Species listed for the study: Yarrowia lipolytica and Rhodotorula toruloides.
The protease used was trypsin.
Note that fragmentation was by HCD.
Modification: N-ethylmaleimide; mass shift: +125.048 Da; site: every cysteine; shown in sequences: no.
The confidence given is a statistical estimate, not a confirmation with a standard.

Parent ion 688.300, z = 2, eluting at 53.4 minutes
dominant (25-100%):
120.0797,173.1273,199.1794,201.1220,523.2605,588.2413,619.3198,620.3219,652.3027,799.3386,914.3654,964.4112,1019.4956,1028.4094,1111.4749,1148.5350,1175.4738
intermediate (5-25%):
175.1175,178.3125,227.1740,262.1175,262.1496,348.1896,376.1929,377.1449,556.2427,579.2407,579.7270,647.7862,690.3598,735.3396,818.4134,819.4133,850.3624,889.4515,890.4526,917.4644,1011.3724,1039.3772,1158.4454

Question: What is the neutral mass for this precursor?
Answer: Multiplying (m/z − 1.00728) by 2 gives a neutral mass of 1374.585 Da.

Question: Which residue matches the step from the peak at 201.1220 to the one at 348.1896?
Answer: Observed difference: 147.0676. Matching residue: phenylalanine (F). Residue mass: 147.0684.

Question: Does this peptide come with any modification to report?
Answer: Yes; oxidation on M6.

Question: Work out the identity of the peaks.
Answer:
mz,ion
120.0797,Imm-F
173.1273,a(2)
175.1175,y(1)
201.1220,b(2)
262.1175,internal FN
262.1496,y(2)
348.1896,b(3)
376.1929,y(3)
377.1449,internal FND
523.2605,y(4)
556.2427,y(9)-CH4SO 2+
579.2407,y(9)-H2O 2+
579.7270,y(9)-NH3 2+
588.2413,y(9) 2+
652.3027,y(5)
735.3396,y(6)-CH4SO
799.3386,y(6)
850.3624,y(7)-CH4SO
914.3654,y(7)
964.4112,y(8)-CH4SO
1011.3724,y(8)-NH3
1028.4094,y(8)
1111.4749,y(9)-CH4SO
1158.4454,y(9)-NH3
1175.4738,y(9)

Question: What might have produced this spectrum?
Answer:
* SLFNDM(ox)EFNSR 99%

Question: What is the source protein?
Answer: threonine synthase (FGENESH: predicted gene_11.46, A0A0K3CJ45, Rhodotorula toruloides), residues 215 to 225 (shared; other genes: 3).